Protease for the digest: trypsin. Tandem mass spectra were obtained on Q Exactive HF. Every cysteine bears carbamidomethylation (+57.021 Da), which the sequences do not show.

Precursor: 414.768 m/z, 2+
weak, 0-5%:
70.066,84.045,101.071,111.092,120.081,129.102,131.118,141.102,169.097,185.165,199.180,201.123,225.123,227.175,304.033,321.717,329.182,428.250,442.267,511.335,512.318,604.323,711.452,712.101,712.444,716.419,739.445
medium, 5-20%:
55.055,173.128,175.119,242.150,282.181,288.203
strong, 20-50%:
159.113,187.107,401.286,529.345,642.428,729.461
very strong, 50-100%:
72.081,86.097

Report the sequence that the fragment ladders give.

With a charge of 2+, the precursor at m/z 414.768 amounts to 827.521 Da as a neutral molecule.

y series, C-terminal end first, starting from the mass of water plus a proton (19.018):
y1 175.119: +156.101 = R
y2 288.203: +113.084 = L/I
y3 401.286: +113.083 = L/I
y4 529.345: +128.059 = Q
y5 642.428: +113.083 = L/I
y6 729.461: +87.033 = S
The whole peptide (MH+) lies 99.07 above the last y ion, matching V

b-ion ladder, read starting at the N-terminus, from a single proton (1.007):
b2 187.107: +186.100 = a gap that could be S + V
b4 428.250: +241.143 = a gap that could be L/I + Q
MH+ - H2O - last b ion: 382.27 = unidentified residues

The spectrum matches VSLQILR, whose calculated mass is 827.523 Da. The mass differences alone cannot distinguish L from I.

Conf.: 99%
Explained peaks: imm V (72.081), imm Q-NH3 (84.045), imm L/I (86.097), imm Q (101.071), a2 (159.113), b2-H2O (169.097), internal SL-CO (173.128), y1 (175.119), b2 (187.107), internal IL-CO (199.180), internal SL (201.123), internal IL (227.175), internal LQ (242.150), b3-H2O (282.181), y2 (288.203), y5++ (321.717), internal SLQ (329.182), y3 (401.286), b4 (428.250), internal SLQI (442.267), y4-H2O (511.335), y4-NH3 (512.318), y4 (529.345), y5 (642.428), y6-H2O (711.452), y6 (729.461)